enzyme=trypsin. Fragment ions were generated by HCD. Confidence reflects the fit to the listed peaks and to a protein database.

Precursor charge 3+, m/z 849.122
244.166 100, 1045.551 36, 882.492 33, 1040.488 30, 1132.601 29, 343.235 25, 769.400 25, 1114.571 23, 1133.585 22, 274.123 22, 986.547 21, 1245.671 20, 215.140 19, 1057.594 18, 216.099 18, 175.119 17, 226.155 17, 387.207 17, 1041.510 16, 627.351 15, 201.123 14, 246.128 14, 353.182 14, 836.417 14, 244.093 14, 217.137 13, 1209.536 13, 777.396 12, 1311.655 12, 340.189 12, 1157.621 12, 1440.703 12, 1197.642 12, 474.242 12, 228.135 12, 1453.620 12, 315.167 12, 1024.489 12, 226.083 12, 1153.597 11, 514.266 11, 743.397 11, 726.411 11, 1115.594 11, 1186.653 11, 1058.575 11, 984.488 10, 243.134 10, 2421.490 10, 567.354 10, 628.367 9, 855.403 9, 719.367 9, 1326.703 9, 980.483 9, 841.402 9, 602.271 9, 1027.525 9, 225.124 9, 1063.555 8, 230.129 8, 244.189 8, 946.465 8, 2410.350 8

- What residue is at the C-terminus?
  K, that is, lysine.

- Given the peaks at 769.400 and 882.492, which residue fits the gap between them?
  The interval measures 113.092 and matches leucine or isoleucine (L/I), residue mass 113.084.

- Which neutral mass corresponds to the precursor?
  2544.344 Da, i.e. (m/z − 1.00728) × 3.

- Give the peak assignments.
  244.166 -> y2, 343.235 -> y3, 986.547 -> y9, 1057.594 -> y10, 1186.653 -> y11, 226.155 -> b2, 567.354 -> b5, 769.400 -> b7, 882.492 -> b8, 1045.551 -> b9, 1132.601 -> b10, 1245.671 -> b11, 514.266 -> b9-H2O++, 1114.571 -> b10-H2O, 315.167 -> int. SLN, 340.189 -> int. PLE

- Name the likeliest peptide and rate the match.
  1) KPLEVSDLYSLNEADTSNLLVPK	99%

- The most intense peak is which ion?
  m/z 244.166 is identified as y2, representing the last 2 residues (PK), charge 1+.

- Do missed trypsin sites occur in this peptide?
  Count: 0.

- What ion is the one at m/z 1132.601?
  At m/z 1132.601 the ion is b10, which denotes the first 10 residues (KPLEVSDLYS), charge 1+.

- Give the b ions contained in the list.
  b2, b5, b7, b8, b9, b10 and b11.